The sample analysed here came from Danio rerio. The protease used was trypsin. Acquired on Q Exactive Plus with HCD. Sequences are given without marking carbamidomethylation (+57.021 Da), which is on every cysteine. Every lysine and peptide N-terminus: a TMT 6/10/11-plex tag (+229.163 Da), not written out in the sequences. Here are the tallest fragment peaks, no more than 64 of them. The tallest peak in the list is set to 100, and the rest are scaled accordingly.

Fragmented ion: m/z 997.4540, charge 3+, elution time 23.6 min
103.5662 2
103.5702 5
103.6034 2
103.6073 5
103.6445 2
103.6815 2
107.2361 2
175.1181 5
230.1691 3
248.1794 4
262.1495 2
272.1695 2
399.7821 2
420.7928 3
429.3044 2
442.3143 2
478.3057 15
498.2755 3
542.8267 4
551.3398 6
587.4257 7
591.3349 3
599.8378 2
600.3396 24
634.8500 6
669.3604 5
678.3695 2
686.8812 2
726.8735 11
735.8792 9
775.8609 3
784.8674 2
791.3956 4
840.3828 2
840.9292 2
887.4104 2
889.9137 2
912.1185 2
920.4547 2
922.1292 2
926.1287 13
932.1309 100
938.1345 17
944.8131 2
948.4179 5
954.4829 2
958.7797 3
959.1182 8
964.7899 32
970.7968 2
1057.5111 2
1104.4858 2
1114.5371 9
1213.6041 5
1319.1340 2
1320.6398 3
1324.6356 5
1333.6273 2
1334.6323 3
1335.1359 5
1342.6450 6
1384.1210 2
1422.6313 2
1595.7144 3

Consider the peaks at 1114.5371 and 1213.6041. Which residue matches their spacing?
Gap: 99.0670 | Match: valine (V) | Residue mass: 99.0684

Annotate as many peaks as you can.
{"175.1181": "y1", "262.1495": "y2", "498.2755": "y4", "887.4104": "y7", "1057.5111": "y9", "1114.5371": "y10", "1213.6041": "y11", "1342.6450": "y12", "587.4257": "b1", "420.7928": "b3^2", "478.3057": "b4^2", "542.8267": "b5^2", "600.3396": "b6^2", "1324.6356": "y12-18", "591.3349": "b6-18^2", "634.8500": "b7-98^2", "775.8609": "b9-98^2", "840.3828": "b10-98^2", "889.9137": "b11-98^2", "964.7899": "prec-98^3", "230.1691": "intact tag"}

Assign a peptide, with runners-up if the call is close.
1) KPRDEDS(+79.97)S(+79.97)DEVGGLTCQHVSR, almost certain

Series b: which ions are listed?
b1, b3, b4, b5 and b6.

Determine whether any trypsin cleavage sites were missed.
n = 1; after R3.

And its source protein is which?
Ubiquitin carboxyl-terminal hydrolase 45 (usp45, E9QG68), residues 23 to 43.